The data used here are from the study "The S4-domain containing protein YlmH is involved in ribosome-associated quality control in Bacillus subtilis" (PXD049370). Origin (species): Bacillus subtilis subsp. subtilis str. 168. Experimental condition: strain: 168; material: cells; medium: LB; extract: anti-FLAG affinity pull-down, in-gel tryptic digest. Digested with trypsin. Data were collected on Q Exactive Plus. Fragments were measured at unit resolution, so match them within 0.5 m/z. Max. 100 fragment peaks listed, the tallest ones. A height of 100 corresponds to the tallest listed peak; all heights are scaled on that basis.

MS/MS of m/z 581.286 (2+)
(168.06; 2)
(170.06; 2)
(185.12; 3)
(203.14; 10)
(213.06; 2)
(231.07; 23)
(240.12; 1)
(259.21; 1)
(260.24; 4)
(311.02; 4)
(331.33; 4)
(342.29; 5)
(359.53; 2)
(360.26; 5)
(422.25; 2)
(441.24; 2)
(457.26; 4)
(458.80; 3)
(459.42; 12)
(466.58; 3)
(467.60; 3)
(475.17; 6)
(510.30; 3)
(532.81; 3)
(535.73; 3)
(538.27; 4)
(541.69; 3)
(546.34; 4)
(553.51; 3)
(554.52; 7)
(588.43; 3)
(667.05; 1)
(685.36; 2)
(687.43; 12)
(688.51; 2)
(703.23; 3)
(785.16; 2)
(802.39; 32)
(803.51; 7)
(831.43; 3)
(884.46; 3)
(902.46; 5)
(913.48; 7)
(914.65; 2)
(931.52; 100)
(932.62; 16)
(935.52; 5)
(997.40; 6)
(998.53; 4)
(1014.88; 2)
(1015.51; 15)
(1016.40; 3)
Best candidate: TEEDVEQALK - 99%
Calculated mass: 1160.5561 Da
Explained intensity: 81%
Bond coverage: 8 of 9
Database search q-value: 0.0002
Source protein: Glycerol uptake operon antiterminator regulatory protein (glpP, P30300)
Residues: 158-167
Order taken from the database: T1-E2
Fragment matches: 203.14: a2+; 213.06: b2-H2O+; 231.07: b2+; 260.24: y2+; 331.33: y3+; 342.29: b3-H2O+; 360.26: b3+; 441.24: y4-H2O+; 459.42: y4+; 475.17: b4+; 546.34: a5+; 588.43: y5+; 685.36: b6-H2O+; 687.43: y6+; 688.51: y6+ 13C; 703.23: b6+; 802.39: y7+; 803.51: y7+ 13C; 831.43: b7+; 884.46: b8-H2O+; 902.46: b8+; 913.48: y8-H2O+; 914.65: y8-H2O+ 13C; 931.52: y8+; 932.62: y8+ 13C; 997.40: b9-H2O+; 1015.51: b9+; 1016.40: b9+ 13C